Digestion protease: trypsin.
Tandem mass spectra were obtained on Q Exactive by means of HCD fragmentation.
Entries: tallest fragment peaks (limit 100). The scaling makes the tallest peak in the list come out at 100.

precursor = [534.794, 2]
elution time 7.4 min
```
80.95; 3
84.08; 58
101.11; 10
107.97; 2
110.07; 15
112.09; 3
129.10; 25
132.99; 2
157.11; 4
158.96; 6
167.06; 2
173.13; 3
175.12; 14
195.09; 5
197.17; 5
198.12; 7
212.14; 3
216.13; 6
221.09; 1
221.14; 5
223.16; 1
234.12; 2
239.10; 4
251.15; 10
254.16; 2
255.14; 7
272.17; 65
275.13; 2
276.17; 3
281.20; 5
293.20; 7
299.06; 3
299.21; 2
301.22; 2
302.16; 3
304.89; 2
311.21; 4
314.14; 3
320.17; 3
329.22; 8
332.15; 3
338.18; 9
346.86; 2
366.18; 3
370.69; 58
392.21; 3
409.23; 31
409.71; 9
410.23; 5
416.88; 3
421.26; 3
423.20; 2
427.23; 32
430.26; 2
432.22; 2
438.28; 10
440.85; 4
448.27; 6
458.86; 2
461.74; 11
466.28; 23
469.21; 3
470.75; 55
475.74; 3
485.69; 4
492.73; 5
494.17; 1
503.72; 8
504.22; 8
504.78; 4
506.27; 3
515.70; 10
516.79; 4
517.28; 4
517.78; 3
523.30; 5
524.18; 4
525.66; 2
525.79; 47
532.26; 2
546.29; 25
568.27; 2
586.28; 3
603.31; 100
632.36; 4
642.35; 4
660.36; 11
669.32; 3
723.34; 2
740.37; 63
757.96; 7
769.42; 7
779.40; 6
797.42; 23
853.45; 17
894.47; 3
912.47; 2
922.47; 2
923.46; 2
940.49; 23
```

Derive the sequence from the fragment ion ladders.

From precursor m/z 534.794 and charge 2+, the neutral mass comes to 1067.573 Da.

y-ion ladder, read starting at the C-terminus, from H2O plus a proton (19.018):
y1 175.12: +156.10 = R
y2 272.17: +97.05 = P
y3 409.23: +137.06 = H
y4 546.29: +137.06 = H
y5 603.31: +57.02 = G
y6 740.37: +137.06 = H
y7 853.45: +113.08 = L/I
y8 940.49: +87.04 = S
Going from the last y ion to the whole peptide (MH+): 128.09 = K

b series, read from the N-terminus, starting from a proton (1.007):
b2 216.13: +215.12 = a gap (could be K + S, in either order)
b3 329.22: +113.09 = L/I
b4 466.28: +137.06 = H
b5 523.30: +57.02 = G
b6 660.36: +137.06 = H
b7 797.42: +137.06 = H
b8 894.47: +97.05 = P
How far from the last b ion to MH+ minus water? 156.10 = R

It matches KSLHGHHPR, which is 1067.574 Da by calculation. Note that the steps do not separate L from I.

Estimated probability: 0.99
Assigned peaks:
* 175.12 = y1
* 272.17 = y2
* 409.23 = y3
* 546.29 = y4
* 603.31 = y5
* 302.16 = y5++
* 740.37 = y6
* 370.69 = y6++
* 853.45 = y7
* 427.23 = y7++
* 940.49 = y8
* 470.75 = y8++
* 216.13 = b2
* 329.22 = b3
* 466.28 = b4
* 523.30 = b5
* 660.36 = b6
* 797.42 = b7
* 894.47 = b8
* 157.11 = y1-H2O
* 254.16 = y2-H2O
* 255.14 = y2-NH3
* 392.21 = y3-NH3
* 586.28 = y5-NH3
* 723.34 = y6-NH3
* 922.47 = y8-H2O
* 923.46 = y8-NH3
* 461.74 = y8-H2O++
* 198.12 = b2-H2O
* 311.21 = b3-H2O
* 448.27 = b4-H2O
* 506.27 = b5-NH3
* 642.35 = b6-H2O
* 779.40 = b7-H2O
* 101.11 = a1
* 301.22 = a3
* 438.28 = a4
* 632.36 = a6
* 769.42 = a7
* 525.79 = precursor-H2O++
* 195.09 = internal-HG
* 223.16 = internal-LH-CO
* 251.15 = internal-LH
* 275.13 = internal-HH
* 320.17 = internal-SLH-H2O
* 332.15 = internal-HGH
* 338.18 = internal-SLH
* 469.21 = internal-HGHH
* 84.08 = imm. K-NH3
* 110.07 = imm. H
* 112.09 = imm. R-NH3